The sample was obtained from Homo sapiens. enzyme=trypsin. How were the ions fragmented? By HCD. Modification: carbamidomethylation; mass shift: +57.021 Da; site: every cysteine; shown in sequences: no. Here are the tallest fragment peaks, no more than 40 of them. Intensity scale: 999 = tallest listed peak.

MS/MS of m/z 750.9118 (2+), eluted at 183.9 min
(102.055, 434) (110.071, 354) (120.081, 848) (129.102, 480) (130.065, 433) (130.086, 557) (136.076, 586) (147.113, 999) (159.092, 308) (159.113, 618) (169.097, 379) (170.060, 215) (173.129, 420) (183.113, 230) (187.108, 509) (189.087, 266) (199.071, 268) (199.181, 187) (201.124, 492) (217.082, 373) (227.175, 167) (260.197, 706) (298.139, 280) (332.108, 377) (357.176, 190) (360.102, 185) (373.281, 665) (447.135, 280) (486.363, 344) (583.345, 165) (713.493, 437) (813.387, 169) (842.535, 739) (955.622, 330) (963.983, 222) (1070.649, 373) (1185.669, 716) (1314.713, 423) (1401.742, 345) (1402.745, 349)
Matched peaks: 102.055: imm E, 129.102: y1-18, 130.086: y1-17, 147.113: y1, 159.113: a2, 169.097: b2-18, 187.108: b2, 189.087: internal-SE-28, 199.071: internal-SE-18, 199.181: internal-LL-28, 217.082: internal-SE, 227.175: internal-LL, 260.197: y2, 298.139: b3-18, 332.108: internal-SED, 357.176: internal-LEN, 360.102: internal-EDD, 373.281: y3, 447.135: internal-SEDD, 486.363: y4, 713.493: y6, 842.535: y7, 955.622: y8, 1070.649: y9, 1185.669: y10, 1314.713: y11, 1401.742: y12, 1402.745: y12 M+1
Call: VSEDDLENLLLIK - 0.99
Mods: none | Monoisotopic mass: 1499.8083 Da | Precursor mass error: +0.5 ppm | Matched intensity: 73% | Backbone bonds with an ion: 11 of 12 | From protein: 24-hydroxycholesterol 7-alpha-hydroxylase (CYP39A1, Q9NYL5) | Position in protein: 317-329 | Species: Homo sapiens | Measured neutral mass: 1499.809 Da | Order taken from the database: N8-L9